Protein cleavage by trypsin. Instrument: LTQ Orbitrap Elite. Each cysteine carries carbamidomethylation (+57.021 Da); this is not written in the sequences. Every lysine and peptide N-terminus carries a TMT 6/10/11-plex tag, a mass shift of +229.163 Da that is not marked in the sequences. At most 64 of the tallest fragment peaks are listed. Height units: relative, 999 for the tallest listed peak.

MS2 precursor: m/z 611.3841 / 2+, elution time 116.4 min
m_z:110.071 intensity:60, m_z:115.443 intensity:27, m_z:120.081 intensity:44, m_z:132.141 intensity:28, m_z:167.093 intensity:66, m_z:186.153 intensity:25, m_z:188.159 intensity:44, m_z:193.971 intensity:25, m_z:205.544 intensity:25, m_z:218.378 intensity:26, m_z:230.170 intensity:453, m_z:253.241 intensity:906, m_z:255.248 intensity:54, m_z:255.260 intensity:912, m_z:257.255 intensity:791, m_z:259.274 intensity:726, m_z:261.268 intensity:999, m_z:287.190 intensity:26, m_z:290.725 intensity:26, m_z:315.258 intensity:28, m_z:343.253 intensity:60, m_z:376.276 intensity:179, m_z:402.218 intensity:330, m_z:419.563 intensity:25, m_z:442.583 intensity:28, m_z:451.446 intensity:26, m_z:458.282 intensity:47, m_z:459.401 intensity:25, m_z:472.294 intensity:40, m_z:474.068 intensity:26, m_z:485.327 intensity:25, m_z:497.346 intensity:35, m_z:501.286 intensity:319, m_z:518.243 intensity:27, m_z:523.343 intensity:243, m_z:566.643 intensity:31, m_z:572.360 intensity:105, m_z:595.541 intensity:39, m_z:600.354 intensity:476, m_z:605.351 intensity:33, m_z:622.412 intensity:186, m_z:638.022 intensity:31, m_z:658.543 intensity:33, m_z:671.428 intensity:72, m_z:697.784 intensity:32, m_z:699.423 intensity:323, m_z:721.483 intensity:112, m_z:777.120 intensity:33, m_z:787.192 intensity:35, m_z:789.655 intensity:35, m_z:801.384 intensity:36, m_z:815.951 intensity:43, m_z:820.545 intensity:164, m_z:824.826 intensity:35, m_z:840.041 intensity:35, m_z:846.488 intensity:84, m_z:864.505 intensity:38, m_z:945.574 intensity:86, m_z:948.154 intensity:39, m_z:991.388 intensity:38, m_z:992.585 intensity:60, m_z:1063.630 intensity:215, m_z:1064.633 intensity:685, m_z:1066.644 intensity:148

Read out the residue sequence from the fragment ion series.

Precursor neutral mass is 1220.754 Da (m/z 611.3841, charge state 2+).

y ions, from the C-terminus, starting at water plus a proton (19.018):
y1 376.276: +357.258 = K(+229.16)
y2 523.343: +147.067 = F
y3 622.412: +99.069 = V
y4 721.483: +99.071 = V
y5 820.545: +99.062 = V
What is left from the last y ion to MH+: 401.22 = a gap, perhaps D + G, after taking off the terminal +229.16

b series from the N-terminal end, starting value H+ (1.007):
b1 287.190: +286.183 = G with the terminal +229.16
b2 402.218: +115.028 = D
b3 501.286: +99.068 = V
b4 600.354: +99.068 = V
b5 699.423: +99.069 = V
b6 846.488: +147.065 = F
Difference between MH+ less water and the last b ion: 357.26 = K(+229.16)

For the matched peptide, GDVVVFK, the calculated mass is 1220.753 Da.

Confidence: 0.99
Marked peaks: 376.276 -> y1, 523.343 -> y2, 622.412 -> y3, 721.483 -> y4, 820.545 -> y5, 287.190 -> b1, 402.218 -> b2, 501.286 -> b3, 600.354 -> b4, 699.423 -> b5, 846.488 -> b6, 572.360 -> a4, 671.428 -> a5, 120.081 -> Imm-F, 230.170 -> intact tag